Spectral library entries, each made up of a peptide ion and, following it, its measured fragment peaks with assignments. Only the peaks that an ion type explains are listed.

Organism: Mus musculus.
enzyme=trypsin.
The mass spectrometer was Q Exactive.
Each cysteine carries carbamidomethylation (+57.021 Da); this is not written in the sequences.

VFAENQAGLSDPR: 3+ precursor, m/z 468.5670
```text
[158.092, 13] <y1-NH3>
[173.092, 15] <AE-CO internal>
[175.119, 177] <y1>
[201.087, 23] <AE internal>
[219.149, 111] <a2>
[243.109, 20] <NQ internal>
[247.144, 75] <b2>
[254.161, 31] <y2-H2O>
[255.146, 27] <y2-NH3>
[272.172, 1000] <y2>
[318.181, 67] <b3>
[447.224, 29] <b4>
[474.230, 33] <y4>
[561.269, 28] <b5>
[587.314, 27] <y5>
[644.336, 150] <y6>
[715.374, 32] <y7>
```
Confidence: very high